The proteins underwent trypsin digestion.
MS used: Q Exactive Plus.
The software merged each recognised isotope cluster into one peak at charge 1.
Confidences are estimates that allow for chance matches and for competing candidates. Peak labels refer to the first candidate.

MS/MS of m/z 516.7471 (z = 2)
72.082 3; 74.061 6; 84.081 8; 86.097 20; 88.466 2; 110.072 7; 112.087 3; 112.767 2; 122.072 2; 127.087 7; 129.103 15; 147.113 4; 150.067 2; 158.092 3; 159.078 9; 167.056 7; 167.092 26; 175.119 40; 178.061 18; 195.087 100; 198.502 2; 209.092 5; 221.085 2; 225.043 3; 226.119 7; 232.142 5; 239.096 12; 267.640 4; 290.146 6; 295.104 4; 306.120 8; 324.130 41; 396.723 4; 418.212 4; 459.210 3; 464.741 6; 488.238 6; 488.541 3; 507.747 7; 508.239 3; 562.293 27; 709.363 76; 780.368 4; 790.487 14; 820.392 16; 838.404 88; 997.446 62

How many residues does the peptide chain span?
Its length is 10 residues.

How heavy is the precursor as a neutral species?
Computed: 1031.480 Da. Method: (m/z − 1.00728) × 2.

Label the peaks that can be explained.
immonium T = 74.06, immonium H = 110.07, immonium R-17 = 112.09, y1-17 = 158.09, internal TG = 159.08, a2 = 167.09, y1 = 175.12, b2 = 195.09, y2 = 232.14, b3-18 = 306.12, b3 = 324.13, y9^2+ = 488.24, p-18^2+ = 507.75, p-17^2+ = 508.24, y6 = 562.29, y7 = 709.36, y8-18 = 820.39, y8 = 838.40

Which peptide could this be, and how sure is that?
#1 GHEFGATTGR (prob. 0.99)

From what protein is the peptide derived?
Adenylosuccinate synthetase (purA, Q9HUM6), residues 295 to 304.

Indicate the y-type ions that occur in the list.
y1, y2, y6, y7, y8 and y9.

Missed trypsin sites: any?
None present.